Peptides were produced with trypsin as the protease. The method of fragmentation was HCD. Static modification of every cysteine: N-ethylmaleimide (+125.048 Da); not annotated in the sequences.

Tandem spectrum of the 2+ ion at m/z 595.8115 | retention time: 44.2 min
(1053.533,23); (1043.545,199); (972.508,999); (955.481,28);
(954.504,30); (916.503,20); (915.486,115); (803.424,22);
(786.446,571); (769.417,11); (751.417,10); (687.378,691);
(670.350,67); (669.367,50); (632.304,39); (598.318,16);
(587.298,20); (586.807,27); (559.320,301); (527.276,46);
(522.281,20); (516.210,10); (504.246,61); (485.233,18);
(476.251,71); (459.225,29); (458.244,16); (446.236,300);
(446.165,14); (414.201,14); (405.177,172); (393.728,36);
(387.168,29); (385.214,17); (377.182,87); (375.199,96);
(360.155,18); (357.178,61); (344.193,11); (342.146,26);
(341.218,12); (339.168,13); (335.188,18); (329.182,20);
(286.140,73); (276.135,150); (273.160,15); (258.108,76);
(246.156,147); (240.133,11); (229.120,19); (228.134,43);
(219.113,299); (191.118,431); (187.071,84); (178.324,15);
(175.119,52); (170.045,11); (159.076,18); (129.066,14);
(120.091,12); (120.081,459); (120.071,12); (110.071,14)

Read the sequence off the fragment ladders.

A neutral mass of 1189.608 Da follows from the precursor at m/z 595.8115 with charge 2+.

Series: y; read from: C-terminus; start: water plus a proton (19.018):
y1 175.119: +156.101 = R
y2 246.156: +71.037 = A
y3 375.199: +129.043 = E
y4 446.236: +71.037 = A
y5 559.320: +113.084 = L/I
y6 687.378: +128.058 = Q
y7 786.446: +99.068 = V
y8 915.486: +129.040 = E
y9 972.508: +57.022 = G
y10 1043.545: +71.037 = A
From the final y ion to the whole peptide (MH+): 147.07 = F

From the N-terminus, the b series, with one proton (1.007) as its origin:
b2 219.113: +218.106 = possibly A + F (order not shown)
b3 276.135: +57.022 = G
b4 405.177: +129.042 = E
b5 504.246: +99.069 = V
b6 632.304: +128.058 = Q

Spectrum assigned to FAGEVQIAEAR (calc. 1189.609 Da). These steps cannot tell L from I.

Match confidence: high
Ions assigned: 120.081 is imm F, 129.066 is internal AG, 159.076 is internal GE-CO, 175.119 is y1, 187.071 is internal GE, 191.118 is a2, 219.113 is b2, 228.134 is internal VQ, 229.120 is internal EV, 246.156 is y2, 258.108 is internal AGE, 276.135 is b3, 286.140 is internal GEV, 335.188 is y6-H2O++, 339.168 is internal EVQ-H2O, 341.218 is internal VQI, 344.193 is y6++, 357.178 is internal EVQ, 375.199 is y3, 377.182 is a4, 385.214 is y7-NH3++, 387.168 is b4-H2O, 393.728 is y7++, 405.177 is b4, 414.201 is internal GEVQ, 446.236 is y4, 458.244 is y8++, 476.251 is a5, 504.246 is b5, 522.281 is y10++, 559.320 is y5, 586.807 is precursor-H2O++, 587.298 is precursor-NH3++, 632.304 is b6, 669.367 is y6-H2O, 670.350 is y6-NH3, 687.378 is y6, 769.417 is y7-NH3, 786.446 is y7, 915.486 is y8, 954.504 is y9-H2O, 955.481 is y9-NH3, 972.508 is y9, 1043.545 is y10